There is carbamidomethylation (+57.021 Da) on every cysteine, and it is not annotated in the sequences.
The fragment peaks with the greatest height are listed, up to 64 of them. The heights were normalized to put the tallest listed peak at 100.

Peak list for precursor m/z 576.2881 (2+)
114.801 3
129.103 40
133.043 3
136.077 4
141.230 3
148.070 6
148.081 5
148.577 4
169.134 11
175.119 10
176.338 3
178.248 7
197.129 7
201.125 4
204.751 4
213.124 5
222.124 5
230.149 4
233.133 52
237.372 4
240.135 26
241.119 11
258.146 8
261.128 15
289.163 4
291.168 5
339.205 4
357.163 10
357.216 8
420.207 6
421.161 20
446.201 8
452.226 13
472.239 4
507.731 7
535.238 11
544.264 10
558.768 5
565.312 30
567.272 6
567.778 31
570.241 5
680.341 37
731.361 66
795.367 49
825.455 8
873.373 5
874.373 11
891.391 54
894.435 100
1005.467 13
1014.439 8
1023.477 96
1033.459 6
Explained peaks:
  136.077 immonium Y
  175.119 y1
  230.149 a2
  240.135 b2-H2O
  241.119 b2-NH3
  258.146 b2
  289.163 y2
  339.205 b3-H2O
  357.216 b3
  452.226 y3
  472.239 b4
  565.312 y4
  567.778 precursor-NH3++
  570.241 b5-NH3
  680.341 y5
  795.367 y6
  894.435 y7
  1005.467 y8-H2O
  1023.477 y8
Best hit: KEVDDLYNR
Certainty: high, 99%
Modifications: none; Elemental formula: C49H78N14O18; Calculated monoisotopic mass: 1150.5619 Da; Intensity explained: 52%; Bonds covered: 8 of 8; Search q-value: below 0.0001; Taxon: Caenorhabditis elegans; Measured neutral mass: 1150.562 Da; Order not fixed by the main ion series: none
Likely also present: M(+15.99)ICPVDESGK (2+, m/z 576.26): b2 261.128, y3 291.168, b3 421.161, y5 535.238, y7 731.361, y8 891.391

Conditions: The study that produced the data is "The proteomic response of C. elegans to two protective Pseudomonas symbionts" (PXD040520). Organism: Caenorhabditis elegans. The peptides result from digestion with trypsin. These are HCD spectra acquired on Orbitrap Fusion Lumos.